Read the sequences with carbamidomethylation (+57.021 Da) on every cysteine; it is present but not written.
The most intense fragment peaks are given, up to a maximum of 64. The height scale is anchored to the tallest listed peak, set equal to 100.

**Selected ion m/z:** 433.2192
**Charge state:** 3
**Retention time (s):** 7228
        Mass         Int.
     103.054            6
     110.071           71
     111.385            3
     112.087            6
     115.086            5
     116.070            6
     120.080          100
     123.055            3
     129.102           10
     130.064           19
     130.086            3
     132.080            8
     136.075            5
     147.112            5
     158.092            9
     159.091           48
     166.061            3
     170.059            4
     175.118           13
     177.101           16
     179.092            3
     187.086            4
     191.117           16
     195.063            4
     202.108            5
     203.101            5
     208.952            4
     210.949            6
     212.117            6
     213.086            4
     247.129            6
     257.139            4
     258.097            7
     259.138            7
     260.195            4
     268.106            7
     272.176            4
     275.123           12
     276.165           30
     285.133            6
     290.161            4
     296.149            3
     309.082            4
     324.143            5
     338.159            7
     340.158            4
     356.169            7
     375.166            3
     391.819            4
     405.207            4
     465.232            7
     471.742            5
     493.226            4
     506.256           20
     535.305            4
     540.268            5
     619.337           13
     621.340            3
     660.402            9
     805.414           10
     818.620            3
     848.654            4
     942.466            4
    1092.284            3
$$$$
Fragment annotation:
  110.071 immonium H
  112.087 immonium R-NH3
  120.080 immonium F
  158.092 y1-NH3
  159.091 immonium W
  175.118 y1
  191.117 a2
  247.129 internal HH-CO
  257.139 internal FH-CO
  259.138 y2-NH3
  275.123 internal HH
  276.165 y2
  285.133 internal FH
  296.149 internal HW-CO
  324.143 internal HW
  338.159 b3-H2O
  340.158 b5^2
  356.169 b3
  405.207 y3
  465.232 a4
  471.742 y7^2
  493.226 b4
  506.256 y4
  540.268 y8^2
  619.337 y5
  805.414 y6
  942.466 y7
Call: AFHHWLTETR
Match confidence: very strong
Molecular formula: C60H84N18O15; Cleavages seen: 8 of 9; Measured neutral mass: 1296.636 Da; Specificity: one end was not made by the enzyme; Order not shown by the fragments: A1-F2

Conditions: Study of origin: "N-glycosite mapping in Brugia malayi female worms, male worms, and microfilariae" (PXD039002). The analysed material came from Brugia malayi. Proteins were proteolysed with trypsin. Fragment spectra were generated by HCD and measured on Q Exactive.